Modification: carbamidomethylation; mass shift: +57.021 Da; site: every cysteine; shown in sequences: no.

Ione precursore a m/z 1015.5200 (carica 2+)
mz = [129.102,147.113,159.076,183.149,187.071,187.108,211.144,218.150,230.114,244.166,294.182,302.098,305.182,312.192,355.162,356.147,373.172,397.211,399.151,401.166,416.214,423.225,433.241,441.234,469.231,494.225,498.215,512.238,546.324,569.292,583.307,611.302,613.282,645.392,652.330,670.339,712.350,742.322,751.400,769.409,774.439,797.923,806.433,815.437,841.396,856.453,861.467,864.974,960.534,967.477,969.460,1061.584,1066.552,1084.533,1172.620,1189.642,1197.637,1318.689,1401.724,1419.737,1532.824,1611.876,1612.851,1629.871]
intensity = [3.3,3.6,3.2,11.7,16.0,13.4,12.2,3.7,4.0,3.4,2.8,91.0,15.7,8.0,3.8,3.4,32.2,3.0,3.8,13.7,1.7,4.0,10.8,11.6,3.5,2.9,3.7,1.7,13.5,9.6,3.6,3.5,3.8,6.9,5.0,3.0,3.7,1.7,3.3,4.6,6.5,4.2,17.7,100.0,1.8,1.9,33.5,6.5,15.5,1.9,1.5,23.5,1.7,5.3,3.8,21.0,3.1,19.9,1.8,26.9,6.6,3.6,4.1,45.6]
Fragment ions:
129.10 → y(1)-H2O
147.11 → y(1)
159.08 → a(2)
183.15 → PL-CO internal
187.07 → b(2)
187.11 → VS internal
211.14 → PL internal
218.15 → y(2)
230.11 → QT internal
294.18 → PLT-H2O internal
302.10 → b(3)
305.18 → y(3)
312.19 → PLT internal
373.17 → a(4)
401.17 → b(4)
416.21 → y(4)-NH3
433.24 → y(4)
441.23 → PLTE internal
498.22 → b(5)
546.32 → y(5)
569.29 → PLTEQ internal
583.31 → a(6)
611.30 → b(6)
645.39 → y(6)
670.34 → PLTEQT internal
712.35 → b(7)
774.44 → y(7)
806.43 → y(15)-H2O++
815.44 → y(15)++
841.40 → b(8)
856.45 → y(16)-NH3++
861.47 → y(8)
864.97 → y(16)++
960.53 → y(9)
969.46 → b(9)
1061.58 → y(10)
1172.62 → y(11)-NH3
1189.64 → y(11)
1318.69 → y(12)
1401.72 → y(13)-H2O
1419.74 → y(13)
1532.82 → y(14)
1612.85 → y(15)-NH3
1629.87 → y(15)
Leading candidate: GEDVPLTEQTVSQ(deam)VLQSAK
Certainty: very strong, 99%
Modified residues: deamidation on Q13
Formula: C86H144N22O34
Share of listed intensity explained: 90%
Cleavages seen: 17 of 18
Source protein: Coatomer subunit zeta-1 (COPZ1, P61923)
Residues: 150-168
Species: Homo sapiens
Measured neutral mass: 2029.025 Da
Residues the ladder does not order: G1-E2

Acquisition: The sample was taken from Homo sapiens. Protein digestion was performed with trypsin. The method of fragmentation was HCD.